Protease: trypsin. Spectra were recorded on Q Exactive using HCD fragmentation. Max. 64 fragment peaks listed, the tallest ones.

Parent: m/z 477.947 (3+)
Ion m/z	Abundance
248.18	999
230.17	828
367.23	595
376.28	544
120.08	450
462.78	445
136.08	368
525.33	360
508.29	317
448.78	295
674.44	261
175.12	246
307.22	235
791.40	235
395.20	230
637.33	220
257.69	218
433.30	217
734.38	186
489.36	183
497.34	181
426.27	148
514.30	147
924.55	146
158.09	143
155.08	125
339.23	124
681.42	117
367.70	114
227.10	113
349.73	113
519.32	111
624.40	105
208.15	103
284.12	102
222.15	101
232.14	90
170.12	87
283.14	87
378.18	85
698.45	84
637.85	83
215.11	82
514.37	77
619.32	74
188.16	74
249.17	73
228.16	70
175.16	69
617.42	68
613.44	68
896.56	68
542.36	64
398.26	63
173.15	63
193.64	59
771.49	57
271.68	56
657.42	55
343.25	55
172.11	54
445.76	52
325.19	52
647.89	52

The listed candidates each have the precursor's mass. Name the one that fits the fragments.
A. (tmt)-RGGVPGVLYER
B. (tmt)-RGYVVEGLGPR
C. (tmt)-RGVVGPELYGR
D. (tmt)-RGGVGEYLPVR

Choice C ((tmt)-RGVVGPELYGR). Matches (b and y ions) = 3 for A, 3 for B, 18 for C and 3 for D.

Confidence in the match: secure, 99%
Interpreted peaks:
230.17	tag ion
462.78	b7 2+
136.08	imm. Y
525.33	b3-NH3
508.29	y4
175.12	y1
791.40	y7
395.20	y3
637.33	y5
734.38	y6
426.27	b2-NH3
924.55	b7
158.09	y1-NH3
681.42	b5-NH3
367.70	y6 2+
349.73	b5 2+
519.32	b8 2+
624.40	b4-NH3
284.12	internal-GPE
222.15	b2 2+
232.14	y2
378.18	y3-NH3
698.45	b5
215.11	y2-NH3
514.37	a3
619.32	y5-H2O
896.56	a7
542.36	b3
398.26	b6 2+
193.64	b1 2+
271.68	b3 2+